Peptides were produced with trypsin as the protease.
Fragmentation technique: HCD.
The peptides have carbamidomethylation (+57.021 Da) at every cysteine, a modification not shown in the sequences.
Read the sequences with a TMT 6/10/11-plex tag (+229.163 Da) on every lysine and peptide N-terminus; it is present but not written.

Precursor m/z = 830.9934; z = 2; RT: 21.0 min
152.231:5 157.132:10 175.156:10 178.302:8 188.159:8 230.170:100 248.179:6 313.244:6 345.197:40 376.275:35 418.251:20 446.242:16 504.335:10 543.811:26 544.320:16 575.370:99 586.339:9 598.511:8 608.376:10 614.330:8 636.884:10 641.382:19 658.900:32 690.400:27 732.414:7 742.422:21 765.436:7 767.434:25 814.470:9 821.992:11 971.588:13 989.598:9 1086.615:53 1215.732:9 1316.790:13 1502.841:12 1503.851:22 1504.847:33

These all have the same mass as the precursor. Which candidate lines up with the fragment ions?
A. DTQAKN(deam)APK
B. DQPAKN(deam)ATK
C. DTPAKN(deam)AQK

Option C, DTPAKN(deam)AQK.

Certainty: 99%
Assignments:
- whole tag, 230.170
- y3+, 575.370
- b6+, 1086.615
- b1+, 345.197
- y1+, 376.275
- y8++, 658.900
- y4+, 690.400
- b6++, 543.811
- a2+, 418.251
- int PAKN(deam), 641.382
- b2+, 446.242
- y8+, 1316.790
- b5+, 971.588
- precursor-H2O++, 821.992
- y7++, 608.376
- y2+, 504.335
- y7+, 1215.732
- a4+, 586.339
- b4+, 614.330